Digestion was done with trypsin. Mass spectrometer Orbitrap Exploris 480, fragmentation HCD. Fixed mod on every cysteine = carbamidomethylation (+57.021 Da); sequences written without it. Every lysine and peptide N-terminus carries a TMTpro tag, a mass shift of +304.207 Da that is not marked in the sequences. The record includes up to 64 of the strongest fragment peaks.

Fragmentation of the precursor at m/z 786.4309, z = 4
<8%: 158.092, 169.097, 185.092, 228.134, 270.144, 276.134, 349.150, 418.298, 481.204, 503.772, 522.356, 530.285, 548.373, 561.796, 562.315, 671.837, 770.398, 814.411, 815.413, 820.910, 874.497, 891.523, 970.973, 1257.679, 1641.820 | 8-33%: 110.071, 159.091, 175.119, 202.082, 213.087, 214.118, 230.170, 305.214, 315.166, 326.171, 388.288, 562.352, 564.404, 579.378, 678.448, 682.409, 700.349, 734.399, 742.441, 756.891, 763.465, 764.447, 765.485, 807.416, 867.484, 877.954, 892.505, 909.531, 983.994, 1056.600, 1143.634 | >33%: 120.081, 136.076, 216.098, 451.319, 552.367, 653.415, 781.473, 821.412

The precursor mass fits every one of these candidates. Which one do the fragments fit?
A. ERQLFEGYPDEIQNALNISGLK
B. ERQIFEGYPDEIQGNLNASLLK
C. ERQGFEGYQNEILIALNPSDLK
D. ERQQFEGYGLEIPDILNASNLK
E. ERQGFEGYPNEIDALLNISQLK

Answer: D

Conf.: high, 98%
Explained peaks: 120.081: imm. F, 136.076: imm. Y, 305.214: intact tag, 315.166: internal SNL, 326.171: internal IPD, 451.319: y1, 561.796: b6^2+, 564.404: y2, 671.837: b8^2+, 678.448: y3, 700.349: b9^2+, 742.441: y11-H2O^2+, 756.891: b10^2+, 765.485: y4, 821.412: b11^2+, 877.954: b12^2+, 892.505: y14-NH3^2+, 983.994: b14^2+, 1641.820: b11